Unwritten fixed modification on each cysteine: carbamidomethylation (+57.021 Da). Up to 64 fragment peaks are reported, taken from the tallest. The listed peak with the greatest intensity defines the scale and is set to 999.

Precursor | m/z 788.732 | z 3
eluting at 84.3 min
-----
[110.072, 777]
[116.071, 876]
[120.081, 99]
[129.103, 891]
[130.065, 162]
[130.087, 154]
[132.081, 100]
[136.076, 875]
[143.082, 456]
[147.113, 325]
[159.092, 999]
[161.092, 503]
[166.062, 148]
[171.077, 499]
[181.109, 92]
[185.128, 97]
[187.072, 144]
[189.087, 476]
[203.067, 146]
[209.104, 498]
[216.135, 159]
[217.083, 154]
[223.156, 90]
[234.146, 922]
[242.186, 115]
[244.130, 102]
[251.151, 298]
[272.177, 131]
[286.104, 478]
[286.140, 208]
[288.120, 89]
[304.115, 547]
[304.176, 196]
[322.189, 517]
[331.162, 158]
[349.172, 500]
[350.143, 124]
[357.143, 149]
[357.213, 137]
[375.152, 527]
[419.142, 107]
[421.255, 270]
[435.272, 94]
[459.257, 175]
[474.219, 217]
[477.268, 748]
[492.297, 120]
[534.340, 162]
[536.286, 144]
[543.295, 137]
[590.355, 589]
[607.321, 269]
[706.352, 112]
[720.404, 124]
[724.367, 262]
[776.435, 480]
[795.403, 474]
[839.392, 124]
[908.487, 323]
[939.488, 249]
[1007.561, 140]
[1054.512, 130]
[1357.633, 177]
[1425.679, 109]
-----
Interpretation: STDAVIHALVSDTDYWIKDSK 99%
Calculated mass: 2363.1645 Da | Bonds covered: 16 of 20 | From protein: Ferritin/DPS domain-containing protein (HMPREF9195_00594, A0AA87NTL7) | Observed mass: 2363.174 Da | Order not fixed by the main ion series: S1-T2, I6-H7, S11-T13
Ion assignments:
  110.072 imm. H
  129.103 y(1)-H2O
  130.087 y(1)-NH3
  136.076 imm. Y
  147.113 y(1)
  159.092 imm. W
  161.092 a(2)
  171.077 b(2)-H2O
  181.109 int(HA-CO)
  185.128 int(AL)
  187.072 int(DA)
  189.087 b(2)
  203.067 int(SD)
  209.104 int(HA)
  216.135 y(2)-H2O
  217.083 int(TD)
  223.156 int(IH-CO)
  234.146 y(2)
  242.186 int(IK)
  244.130 int(KD)
  251.151 int(IH)
  286.104 b(3)-H2O
  286.140 int(DAV)
  288.120 int(TDA)
  304.115 b(3)
  322.189 int(IHA)
  331.162 y(3)-H2O
  349.172 y(3)
  357.143 b(4)-H2O
  357.213 int(IKD)
  375.152 b(4)
  419.142 int(SDTD)
  421.255 int(AVIH)
  435.272 int(IHAL)
  459.257 y(4)-H2O
  474.219 b(5)
  477.268 y(4)
  543.295 int(WIKD)
  590.355 y(5)
  706.352 b(7)-H2O
  724.367 b(7)
  776.435 y(6)
  795.403 b(8)
  908.487 b(9)
  939.488 y(7)
  1007.561 b(10)
  1054.512 y(8)
  1357.633 y(11)
  1425.679 b(14)

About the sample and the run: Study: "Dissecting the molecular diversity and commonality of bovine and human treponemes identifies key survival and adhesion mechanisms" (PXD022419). Experimental condition: material: cell pellet. The digestion used trypsin. Instrument: Q Exactive.